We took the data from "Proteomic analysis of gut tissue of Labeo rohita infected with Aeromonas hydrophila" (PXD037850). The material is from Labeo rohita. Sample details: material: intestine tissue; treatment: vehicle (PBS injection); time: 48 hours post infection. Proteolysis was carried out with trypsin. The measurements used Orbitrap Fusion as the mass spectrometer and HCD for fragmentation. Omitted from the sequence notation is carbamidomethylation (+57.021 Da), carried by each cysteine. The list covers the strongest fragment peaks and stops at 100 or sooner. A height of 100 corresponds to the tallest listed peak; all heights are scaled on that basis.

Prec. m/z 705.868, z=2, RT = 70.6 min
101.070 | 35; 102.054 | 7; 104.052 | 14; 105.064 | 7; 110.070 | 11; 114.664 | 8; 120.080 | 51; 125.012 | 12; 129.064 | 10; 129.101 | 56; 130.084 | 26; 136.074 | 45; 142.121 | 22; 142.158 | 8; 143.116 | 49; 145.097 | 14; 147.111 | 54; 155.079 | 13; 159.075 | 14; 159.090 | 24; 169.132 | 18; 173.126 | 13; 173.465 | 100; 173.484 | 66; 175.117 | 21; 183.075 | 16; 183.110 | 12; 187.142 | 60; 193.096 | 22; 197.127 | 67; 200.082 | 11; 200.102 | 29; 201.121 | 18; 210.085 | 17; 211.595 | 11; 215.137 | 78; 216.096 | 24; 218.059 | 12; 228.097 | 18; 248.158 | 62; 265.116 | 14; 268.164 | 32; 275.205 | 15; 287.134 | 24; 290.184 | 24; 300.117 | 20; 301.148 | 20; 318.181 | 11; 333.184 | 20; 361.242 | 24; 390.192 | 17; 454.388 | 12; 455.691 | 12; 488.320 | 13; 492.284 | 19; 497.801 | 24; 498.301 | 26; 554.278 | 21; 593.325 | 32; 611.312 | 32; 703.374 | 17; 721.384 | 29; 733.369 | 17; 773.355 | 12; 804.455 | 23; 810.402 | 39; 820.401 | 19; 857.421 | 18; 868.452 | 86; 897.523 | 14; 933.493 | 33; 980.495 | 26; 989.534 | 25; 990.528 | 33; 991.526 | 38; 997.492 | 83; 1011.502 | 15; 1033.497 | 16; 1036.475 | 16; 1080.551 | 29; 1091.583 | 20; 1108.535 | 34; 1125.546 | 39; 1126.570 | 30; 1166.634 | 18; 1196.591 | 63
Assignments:
ion	m/z
y7+	868.452
y8+	997.492
b2+	215.137
b2-H2O+	197.127
y10+	1196.591
y2+	248.158
a2+	187.142
y1-H2O+	129.101
y1+	147.111
imm F	120.080
y9+	1125.546
imm Q	101.070
y9-NH3+	1108.535
y5+	593.325
b3-H2O+	268.164
y6+	721.384
y1-NH3+	130.084
y3+	361.242
y9-H2O++	554.278
int(TAQ)	301.148
y4+	492.284
y6-H2O+	703.374
imm M	104.052
imm E	102.054
Proposed peptide: LTAQEFQTMITK
Conf.: confident
Share of listed intensity explained: 43%
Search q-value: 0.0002
Organism: Labeo rohita
Neutral mass: 1409.721 Da